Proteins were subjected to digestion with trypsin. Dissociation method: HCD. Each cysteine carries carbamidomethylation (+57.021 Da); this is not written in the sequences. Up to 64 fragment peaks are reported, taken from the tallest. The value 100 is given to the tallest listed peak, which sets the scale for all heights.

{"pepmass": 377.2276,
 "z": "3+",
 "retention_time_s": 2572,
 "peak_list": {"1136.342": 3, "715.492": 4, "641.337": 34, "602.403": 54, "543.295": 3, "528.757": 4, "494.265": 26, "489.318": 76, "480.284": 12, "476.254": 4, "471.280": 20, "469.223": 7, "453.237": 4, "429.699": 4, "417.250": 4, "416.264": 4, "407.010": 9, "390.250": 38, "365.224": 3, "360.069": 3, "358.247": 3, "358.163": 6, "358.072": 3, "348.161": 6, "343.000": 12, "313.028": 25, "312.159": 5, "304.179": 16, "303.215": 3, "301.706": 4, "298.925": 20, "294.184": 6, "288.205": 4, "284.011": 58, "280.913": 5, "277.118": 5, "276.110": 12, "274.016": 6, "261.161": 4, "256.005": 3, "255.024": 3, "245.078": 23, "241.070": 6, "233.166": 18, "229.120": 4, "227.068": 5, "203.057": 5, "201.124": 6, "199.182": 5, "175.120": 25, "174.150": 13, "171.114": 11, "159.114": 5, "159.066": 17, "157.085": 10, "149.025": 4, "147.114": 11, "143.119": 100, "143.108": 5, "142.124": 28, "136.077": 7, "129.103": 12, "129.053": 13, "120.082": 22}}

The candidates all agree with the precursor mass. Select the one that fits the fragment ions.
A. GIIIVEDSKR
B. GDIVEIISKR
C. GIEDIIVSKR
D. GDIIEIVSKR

Answer: C
Matched b and y ion counts: 5 for A, 3 for B, 10 for C and 6 for D.

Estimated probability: 99%
Peak assignments: 143.119 a2, 489.318 y4, 602.403 y5, 390.250 y3, 175.120 y1, 245.078 internal ED, 471.280 y8-H2O^2, 480.284 y8^2, 171.114 b2, 201.124 internal DI-CO, 358.163 internal IED, 227.068 internal ED-H2O, 229.120 internal DI, 301.706 y5^2, 715.492 y6, 303.215 y2, 358.247 y6^2